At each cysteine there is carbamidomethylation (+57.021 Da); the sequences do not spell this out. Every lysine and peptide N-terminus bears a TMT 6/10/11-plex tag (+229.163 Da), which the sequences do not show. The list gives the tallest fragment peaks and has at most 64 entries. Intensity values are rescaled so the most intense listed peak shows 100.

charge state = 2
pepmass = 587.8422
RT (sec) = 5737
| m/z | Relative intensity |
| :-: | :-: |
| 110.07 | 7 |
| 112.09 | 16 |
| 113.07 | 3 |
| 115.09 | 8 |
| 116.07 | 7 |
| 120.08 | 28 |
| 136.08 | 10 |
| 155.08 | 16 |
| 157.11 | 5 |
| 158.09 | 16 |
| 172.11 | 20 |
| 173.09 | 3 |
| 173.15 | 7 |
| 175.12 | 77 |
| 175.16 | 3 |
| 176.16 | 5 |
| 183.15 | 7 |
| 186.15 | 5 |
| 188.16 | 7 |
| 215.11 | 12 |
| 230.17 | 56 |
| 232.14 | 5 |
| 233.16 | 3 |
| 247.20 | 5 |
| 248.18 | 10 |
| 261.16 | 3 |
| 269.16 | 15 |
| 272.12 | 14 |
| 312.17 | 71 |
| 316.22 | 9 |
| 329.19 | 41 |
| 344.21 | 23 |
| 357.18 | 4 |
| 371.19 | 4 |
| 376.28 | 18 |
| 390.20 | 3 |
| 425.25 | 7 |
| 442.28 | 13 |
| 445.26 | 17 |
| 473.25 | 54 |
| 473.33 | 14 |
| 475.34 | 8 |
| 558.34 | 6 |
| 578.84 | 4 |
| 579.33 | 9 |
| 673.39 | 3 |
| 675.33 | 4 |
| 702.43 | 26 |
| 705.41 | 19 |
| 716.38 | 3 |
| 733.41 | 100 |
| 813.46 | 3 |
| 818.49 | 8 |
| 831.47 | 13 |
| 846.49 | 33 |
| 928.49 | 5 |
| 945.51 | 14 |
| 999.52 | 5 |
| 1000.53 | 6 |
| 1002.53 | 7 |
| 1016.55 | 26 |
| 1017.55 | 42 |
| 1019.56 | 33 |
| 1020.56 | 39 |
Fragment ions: immonium R-NH3 (112.09), immonium F (120.08), PG internal (155.08), y1-H2O (157.11), y1-NH3 (158.09), y1 (175.12), y2-NH3 (215.11), cleaved tag (230.17), y2 (232.14), LF-CO internal (233.16), LF internal (261.16), y3-NH3 (312.17), a1 (316.22), y3 (329.19), b1 (344.21), ELF internal (390.20), y4-NH3 (425.25), y4 (442.28), a2 (445.26), b2 (473.25), a3 (558.34), prec-H2O^2+ (578.84), prec-NH3^2+ (579.33), y6 (702.43), a4 (705.41), b4-NH3 (716.38), b4 (733.41), y7-H2O (813.46), a5 (818.49), y7 (831.47), b5 (846.49)
First choice: NELFLPGR - secure
Monoisotopic mass: 1173.6709 Da; Precursor error: -0.9 ppm; Explained intensity: 66%; Bonds covered: 6 of 7; Organism: Mus musculus

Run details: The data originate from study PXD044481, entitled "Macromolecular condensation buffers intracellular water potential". The sample comes from Mus musculus. Proteins were subjected to digestion with trypsin. Spectra were recorded on Q Exactive using HCD fragmentation.